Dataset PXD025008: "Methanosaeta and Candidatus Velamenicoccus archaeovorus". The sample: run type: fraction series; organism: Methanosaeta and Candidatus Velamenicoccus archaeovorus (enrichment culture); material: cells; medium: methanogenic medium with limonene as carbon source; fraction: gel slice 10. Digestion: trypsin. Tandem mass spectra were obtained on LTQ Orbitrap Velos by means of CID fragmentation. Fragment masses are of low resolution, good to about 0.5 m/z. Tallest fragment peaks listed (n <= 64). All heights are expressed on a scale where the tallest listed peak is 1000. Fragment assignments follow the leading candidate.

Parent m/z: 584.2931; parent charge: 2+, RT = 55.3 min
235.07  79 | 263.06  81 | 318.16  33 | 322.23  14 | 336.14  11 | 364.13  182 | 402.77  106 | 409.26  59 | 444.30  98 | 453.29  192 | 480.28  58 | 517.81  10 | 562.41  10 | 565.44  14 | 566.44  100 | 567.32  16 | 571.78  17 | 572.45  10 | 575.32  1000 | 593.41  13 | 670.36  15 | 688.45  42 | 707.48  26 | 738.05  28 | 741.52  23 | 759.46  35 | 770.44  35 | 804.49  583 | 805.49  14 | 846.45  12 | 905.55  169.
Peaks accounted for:
- 322.23: y2
- 409.26: y3
- 480.28: y4
- 707.48: y6
- 804.49: y7
- 402.77: y7²⁺
- 905.55: y8
- 453.29: y8²⁺
- 263.06: b2
- 364.13: b3
- 688.45: b6
- 759.46: b7
- 846.45: b8
- 670.36: b6-H2O
- 741.52: b7-H2O
- 235.07: a2
- 444.30: y8-H2O²⁺ or b4-NH3
- 805.49: y7+i
Possible peptides:
1. DFTPNLASFR - 0.99
Calculated monoisotopic mass: 1166.5720 Da; Bond coverage: 6 of 9; Measured neutral mass: 1166.572 Da; Order taken from the database: D1-F2, N5-L6, F9-R10